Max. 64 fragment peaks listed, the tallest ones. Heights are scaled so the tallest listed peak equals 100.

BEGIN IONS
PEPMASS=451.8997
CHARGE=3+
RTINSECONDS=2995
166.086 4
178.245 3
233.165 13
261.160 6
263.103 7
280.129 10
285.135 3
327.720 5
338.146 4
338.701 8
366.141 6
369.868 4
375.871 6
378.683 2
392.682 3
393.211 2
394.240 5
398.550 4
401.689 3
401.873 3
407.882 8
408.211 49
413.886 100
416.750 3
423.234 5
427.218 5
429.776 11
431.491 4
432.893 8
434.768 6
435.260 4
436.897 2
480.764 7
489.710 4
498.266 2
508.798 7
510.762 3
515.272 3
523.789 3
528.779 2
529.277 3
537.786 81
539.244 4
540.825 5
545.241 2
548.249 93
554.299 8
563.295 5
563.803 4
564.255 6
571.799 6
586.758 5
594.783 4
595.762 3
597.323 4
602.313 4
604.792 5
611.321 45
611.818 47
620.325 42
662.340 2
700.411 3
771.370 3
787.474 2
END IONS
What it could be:
  GGPFRFKFHFN [very strong, 99%]
Chemical formula: C67H88N18O13
Mass error: -0.4 ppm
Matched intensity: 51%
Bonds covered: 9 of 10
Protein match: DnaJ homolog subfamily C member 3 (DNAJC3, Q13217)
Protein positions: 494-504
Taxon: Homo sapiens
Neutral mass: 1352.677 Da
Stretches of unproven order: F8-H9
Peak assignments: 263.10: y2-17, 280.13: y2, 413.89: y9^3, 432.89: y10^3, 498.27: y7^2, 515.27: b5, 528.78: b9-18^2, 529.28: b9-17^2, 537.79: b9^2, 564.26: y4, 571.80: y8^2, 602.31: b10-18^2, 611.32: b10^2, 611.82: b10^2 13C, 620.33: y9^2, 662.34: b6

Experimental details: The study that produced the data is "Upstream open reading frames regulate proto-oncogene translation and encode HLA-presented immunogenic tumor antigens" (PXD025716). The sample was obtained from Homo sapiens. Sample conditions: material: CD34-enriched hematopoietic progenitor cells from mobilized blood; clinical group: benign (no hematological malignancy); extract: HLA class I peptides (W6/32 immunoaffinity); method: nano-LC-MS/MS, Orbitrap Fusion Lumos, CID, positive. The spectra come from peptides that were not subjected to protease digestion. Spectra were acquired by CID fragmentation.